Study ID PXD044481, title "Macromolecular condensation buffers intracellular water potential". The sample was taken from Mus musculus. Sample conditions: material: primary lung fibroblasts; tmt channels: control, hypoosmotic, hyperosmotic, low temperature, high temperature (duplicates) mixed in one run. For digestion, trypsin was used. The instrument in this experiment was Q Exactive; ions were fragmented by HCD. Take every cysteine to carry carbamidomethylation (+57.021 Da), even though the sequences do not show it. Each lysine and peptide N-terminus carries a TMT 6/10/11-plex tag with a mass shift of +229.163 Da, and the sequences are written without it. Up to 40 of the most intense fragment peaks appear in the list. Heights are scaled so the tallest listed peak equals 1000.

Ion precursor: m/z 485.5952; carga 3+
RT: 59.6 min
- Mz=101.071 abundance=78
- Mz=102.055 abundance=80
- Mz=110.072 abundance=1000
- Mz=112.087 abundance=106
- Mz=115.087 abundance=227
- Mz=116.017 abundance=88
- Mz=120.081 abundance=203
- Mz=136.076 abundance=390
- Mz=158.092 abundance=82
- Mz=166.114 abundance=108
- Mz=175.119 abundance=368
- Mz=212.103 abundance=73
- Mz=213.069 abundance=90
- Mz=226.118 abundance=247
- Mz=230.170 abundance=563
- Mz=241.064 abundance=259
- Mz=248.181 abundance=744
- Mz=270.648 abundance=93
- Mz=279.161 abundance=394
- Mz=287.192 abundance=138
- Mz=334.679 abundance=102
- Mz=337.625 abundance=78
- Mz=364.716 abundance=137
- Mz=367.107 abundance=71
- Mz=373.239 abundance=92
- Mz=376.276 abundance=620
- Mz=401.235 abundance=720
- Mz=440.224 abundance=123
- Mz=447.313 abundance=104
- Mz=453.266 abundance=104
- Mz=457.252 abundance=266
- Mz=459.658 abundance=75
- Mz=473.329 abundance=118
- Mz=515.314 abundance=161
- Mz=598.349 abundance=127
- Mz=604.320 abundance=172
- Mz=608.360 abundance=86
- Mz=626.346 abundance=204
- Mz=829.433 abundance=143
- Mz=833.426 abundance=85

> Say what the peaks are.
175.119 y1, 457.252 y4, 604.320 y5, 829.433 y7, 287.192 b1, 401.235 b3, 626.346 b5, 158.092 y1-NH3, 440.224 y4-NH3, 373.239 a3, 598.349 a5, 212.103 GGP internal, 101.071 immonium Q, 112.087 immonium R-NH3, 120.081 immonium F, 230.170 whole tag

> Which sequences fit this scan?
1. GGGPQPQFPGQR: secure, 99%

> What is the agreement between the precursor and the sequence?
Against the calculated m/z of 485.5949, the error is +0.6 ppm.